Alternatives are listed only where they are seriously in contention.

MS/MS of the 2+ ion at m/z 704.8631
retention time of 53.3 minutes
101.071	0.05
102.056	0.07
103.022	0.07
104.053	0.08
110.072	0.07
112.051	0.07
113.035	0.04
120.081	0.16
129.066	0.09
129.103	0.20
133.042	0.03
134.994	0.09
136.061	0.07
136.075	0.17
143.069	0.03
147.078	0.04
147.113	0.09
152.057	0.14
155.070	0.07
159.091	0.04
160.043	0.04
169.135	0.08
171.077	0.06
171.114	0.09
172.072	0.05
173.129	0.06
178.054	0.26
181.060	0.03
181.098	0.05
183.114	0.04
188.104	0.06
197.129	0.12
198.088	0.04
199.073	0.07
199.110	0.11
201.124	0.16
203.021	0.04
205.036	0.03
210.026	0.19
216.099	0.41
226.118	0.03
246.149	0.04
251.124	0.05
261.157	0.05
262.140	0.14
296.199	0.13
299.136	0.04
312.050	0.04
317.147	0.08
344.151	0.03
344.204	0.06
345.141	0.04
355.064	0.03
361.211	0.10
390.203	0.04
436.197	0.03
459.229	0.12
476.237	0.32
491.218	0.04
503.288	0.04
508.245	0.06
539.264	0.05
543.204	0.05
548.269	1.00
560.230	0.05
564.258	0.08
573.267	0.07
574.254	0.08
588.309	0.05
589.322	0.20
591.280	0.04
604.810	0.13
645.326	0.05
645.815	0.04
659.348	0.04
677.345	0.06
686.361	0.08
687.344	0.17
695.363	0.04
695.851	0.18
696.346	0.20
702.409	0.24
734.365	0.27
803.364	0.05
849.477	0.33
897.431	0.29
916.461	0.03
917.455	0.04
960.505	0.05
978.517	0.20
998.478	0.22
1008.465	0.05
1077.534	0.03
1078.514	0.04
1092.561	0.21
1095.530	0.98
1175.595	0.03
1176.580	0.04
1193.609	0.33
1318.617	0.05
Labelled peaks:
  102.06 imm E
  120.08 imm F
  129.10 y1-H2O
  147.11 y1
  188.10 a2
  198.09 b2-H2O
  199.07 b2-NH3
  216.10 b2
  262.14 y2
  299.14 b3-H2O
  317.15 b3
  345.14 internal-TNE
  361.21 y3
  390.20 internal-EFL
  476.24 y4
  503.29 internal-EFLI
  543.20 b5-NH3
  560.23 b5
  588.31 y10-H2O 2+
  589.32 y5
  645.33 y11-H2O 2+
  645.82 y11-NH3 2+
  695.85 prec-H2O 2+
  696.35 prec-NH3 2+
  702.41 y6
  803.36 b7-NH3
  849.48 y7
  960.51 y8-H2O
  978.52 y8
  1092.56 y9
  1175.60 y10-H2O
  1176.58 y10-NH3
  1193.61 y10
Leading candidate: TNTNEFLIDVDK [99%]
Precursor error: +16.7 ppm; Explained intensity: 37%; Bonds covered: 10 of 11; Protein match: Tissue factor (F3, P13726)

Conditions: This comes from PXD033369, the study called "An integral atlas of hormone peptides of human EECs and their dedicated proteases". The sample under study is from Homo sapiens. The sample: genotype: PCSK1 knockout. Peptides were produced with trypsin as the protease. The peptides were measured on Orbitrap Exploris 480.